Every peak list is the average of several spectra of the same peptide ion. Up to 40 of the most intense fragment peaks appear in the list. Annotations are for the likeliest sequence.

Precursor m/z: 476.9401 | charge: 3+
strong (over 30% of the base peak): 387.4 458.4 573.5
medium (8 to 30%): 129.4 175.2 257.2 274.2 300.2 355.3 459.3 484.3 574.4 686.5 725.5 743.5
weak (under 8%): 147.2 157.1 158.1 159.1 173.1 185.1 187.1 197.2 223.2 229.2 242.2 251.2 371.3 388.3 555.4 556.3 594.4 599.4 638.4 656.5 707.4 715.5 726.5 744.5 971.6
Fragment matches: y5 573.5, y4 458.4, y3 387.4, b7 743.5, y1 175.2, y2 274.2, b7-H2O 725.5, y5 M+1 574.4, y6 686.5, y2-NH3 257.2, y4 M+1 459.3, b3 355.3, b5++ 300.2, b4 484.3, b5 599.4, b9 971.6, b6 656.5, y11++ 594.4, b7 M+1 744.5, y5-H2O 555.4, y3 M+1 388.3, b6-H2O 638.4, y1-H2O 157.1, b2 242.2
Top candidate: KLIEDGSLDALVR (0.99)
Intensity explained: 81% | Bond coverage: 11 of 12 | Stretches of unproven order: K1-L2

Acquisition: Sample source (organism): Zea mays. Fragmentation: HCD. Fragment tolerance: 0.5 m/z.